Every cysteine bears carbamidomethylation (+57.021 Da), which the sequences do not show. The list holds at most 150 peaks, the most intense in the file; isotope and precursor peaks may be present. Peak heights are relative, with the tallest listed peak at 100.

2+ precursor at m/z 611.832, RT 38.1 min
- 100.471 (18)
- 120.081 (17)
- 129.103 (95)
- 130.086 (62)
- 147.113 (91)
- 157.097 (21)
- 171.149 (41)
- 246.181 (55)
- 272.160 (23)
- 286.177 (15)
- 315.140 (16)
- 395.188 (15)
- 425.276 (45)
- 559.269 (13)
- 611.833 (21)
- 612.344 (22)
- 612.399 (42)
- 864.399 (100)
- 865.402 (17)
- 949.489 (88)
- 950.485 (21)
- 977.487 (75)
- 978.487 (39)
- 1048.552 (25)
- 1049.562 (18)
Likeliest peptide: (carb)-DRPFFTGLVK
Chance of being right: 0.85
Other contenders: none of these [0.15]
Intensity explained: 75%
Cleavages seen: 5 of 9
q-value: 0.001
Matched peaks: 864.399 b7; 129.103 y1-18; 147.113 y1; 949.489 a8; 977.487 b8; 130.086 y1-17; 246.181 y2; 978.487 b8 iso1; 272.160 int(TGL); 950.485 a8 iso1; 611.833 p^2+; 865.402 b7 iso1; 120.081 imm(F); 315.140 b2; 395.188 b6-18^2+; 559.269 b4

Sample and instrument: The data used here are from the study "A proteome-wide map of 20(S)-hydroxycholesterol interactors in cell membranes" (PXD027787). The sample material stems from Mus musculus. Sample conditions: strain: NIH3T3; material: cell lysate; extract: biotinylated 20(S)-hydroxycholesterol probe pulldown. The sample was digested using trypsin. Fragment ions were generated by HCD.